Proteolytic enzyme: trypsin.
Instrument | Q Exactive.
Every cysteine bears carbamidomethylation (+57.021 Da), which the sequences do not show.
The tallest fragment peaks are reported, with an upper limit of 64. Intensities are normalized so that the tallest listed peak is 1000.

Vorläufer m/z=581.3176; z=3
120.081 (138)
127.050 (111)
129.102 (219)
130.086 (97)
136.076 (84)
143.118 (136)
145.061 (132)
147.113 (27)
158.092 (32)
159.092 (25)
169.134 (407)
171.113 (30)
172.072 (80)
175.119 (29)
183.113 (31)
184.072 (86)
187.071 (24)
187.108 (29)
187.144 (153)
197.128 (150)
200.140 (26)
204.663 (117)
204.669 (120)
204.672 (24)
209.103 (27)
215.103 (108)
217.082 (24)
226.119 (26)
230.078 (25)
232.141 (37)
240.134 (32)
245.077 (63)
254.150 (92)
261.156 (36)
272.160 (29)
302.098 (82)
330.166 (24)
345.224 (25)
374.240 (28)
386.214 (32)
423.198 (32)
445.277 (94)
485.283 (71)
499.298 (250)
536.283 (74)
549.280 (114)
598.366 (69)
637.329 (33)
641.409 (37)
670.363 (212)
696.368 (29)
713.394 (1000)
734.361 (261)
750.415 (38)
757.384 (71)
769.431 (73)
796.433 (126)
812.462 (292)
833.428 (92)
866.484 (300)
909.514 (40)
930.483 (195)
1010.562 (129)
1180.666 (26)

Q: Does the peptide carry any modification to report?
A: Affirmative: oxidation on M14.

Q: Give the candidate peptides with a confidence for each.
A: RTGAIVDVPVGQGM[Oxidation]LGR
P(correct): 99%

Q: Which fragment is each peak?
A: {"LG-CO internal": 143.118, "b3++": 158.092, "VP-CO internal": 169.134, "LG internal": 171.113, "y1+": 175.119, "VD-CO internal": 187.108, "VP internal": 197.128, "VD internal": 215.103, "y2+": 232.141, "PVG internal": 254.150, "y3+": 345.224, "b4+": 386.214, "y5-CH4SO+": 485.283, "b5+": 499.298, "y5+": 549.280, "b6+": 598.366, "y7-CH4SO+": 670.363, "b7-NH3+": 696.368, "b7+": 713.394, "y7+": 734.361, "y8-CH4SO+": 769.431, "b8+": 812.462, "y8+": 833.428, "y9-CH4SO+": 866.484, "b9+": 909.514, "y9+": 930.483}

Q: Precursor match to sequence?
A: By calculation the m/z is 581.3174, which means an error of +0.3 ppm.

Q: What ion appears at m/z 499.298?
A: You are looking at b5+ at m/z 499.298, which corresponds to the first 5 residues (RTGAI), charge 1+.